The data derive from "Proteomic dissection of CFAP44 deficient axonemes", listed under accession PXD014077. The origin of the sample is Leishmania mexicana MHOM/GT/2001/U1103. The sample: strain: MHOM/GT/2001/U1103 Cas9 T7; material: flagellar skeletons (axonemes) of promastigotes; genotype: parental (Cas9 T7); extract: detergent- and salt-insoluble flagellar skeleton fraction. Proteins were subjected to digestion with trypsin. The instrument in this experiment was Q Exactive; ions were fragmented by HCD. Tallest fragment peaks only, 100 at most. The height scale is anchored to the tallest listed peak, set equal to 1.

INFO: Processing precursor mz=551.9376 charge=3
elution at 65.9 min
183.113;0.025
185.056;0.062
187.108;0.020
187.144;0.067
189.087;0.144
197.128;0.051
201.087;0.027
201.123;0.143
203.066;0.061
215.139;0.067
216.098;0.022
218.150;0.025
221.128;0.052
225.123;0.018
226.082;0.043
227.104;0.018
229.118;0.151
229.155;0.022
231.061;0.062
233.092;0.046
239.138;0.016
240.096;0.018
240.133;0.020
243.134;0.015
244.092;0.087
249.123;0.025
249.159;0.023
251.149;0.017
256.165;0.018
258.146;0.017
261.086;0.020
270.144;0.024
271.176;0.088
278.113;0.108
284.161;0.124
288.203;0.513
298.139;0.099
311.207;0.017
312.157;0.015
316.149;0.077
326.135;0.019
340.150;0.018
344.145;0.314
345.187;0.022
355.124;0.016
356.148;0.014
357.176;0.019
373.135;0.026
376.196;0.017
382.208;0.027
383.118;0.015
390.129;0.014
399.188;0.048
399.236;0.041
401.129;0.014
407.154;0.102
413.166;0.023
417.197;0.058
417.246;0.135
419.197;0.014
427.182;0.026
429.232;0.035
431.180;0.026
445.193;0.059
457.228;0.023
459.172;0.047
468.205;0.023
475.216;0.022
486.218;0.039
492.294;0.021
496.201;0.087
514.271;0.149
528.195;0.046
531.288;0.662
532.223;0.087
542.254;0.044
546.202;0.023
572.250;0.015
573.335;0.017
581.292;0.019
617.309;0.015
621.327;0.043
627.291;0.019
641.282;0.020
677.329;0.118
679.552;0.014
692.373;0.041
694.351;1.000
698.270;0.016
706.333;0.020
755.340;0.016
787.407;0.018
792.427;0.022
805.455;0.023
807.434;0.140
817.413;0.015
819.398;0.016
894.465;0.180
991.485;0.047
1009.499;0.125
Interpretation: STIDDIDSLYNEIR [99%]
Formula: C70H112N18O28; Theoretical neutral mass: 1652.7893 Da; Precursor mass error: +1.0 ppm; Explained intensity: 77%; Bond coverage: 10 of 13; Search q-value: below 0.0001; Source protein: Uncharacterized protein (LMXM_29_3680, E9B1E2); Organism: Leishmania mexicana; Measured neutral mass: 1652.791 Da
Peak identities: {"183.113": "internal SL-H2O", "185.056": "internal DS-H2O", "187.144": "internal TI-CO", "189.087": "b2", "197.128": "internal TI-H2O", "201.123": "internal SL", "203.066": "internal DS", "215.139": "internal TI", "216.098": "internal NE-CO", "225.123": "internal EI-H2O", "226.082": "internal NE-H2O", "229.118": "internal ID", "231.061": "internal DD", "243.134": "internal EI", "244.092": "internal NE", "271.176": "y2-NH3", "278.113": "internal YN", "284.161": "b3-H2O", "288.203": "y2", "298.139": "internal IDS-H2O", "316.149": "internal IDS", "344.145": "internal IDD", "357.176": "internal NEI", "399.188": "b4-H2O", "399.236": "y3-H2O", "407.154": "internal YNE", "417.197": "b4", "417.246": "y3", "429.232": "internal IDSL", "445.193": "internal TIDD", "457.228": "internal IDDI", "459.172": "internal DDID", "531.288": "y4", "532.223": "b5", "677.329": "y5-NH3", "694.351": "y5", "807.434": "y6", "894.465": "y7", "991.485": "y8-H2O", "1009.499": "y8"}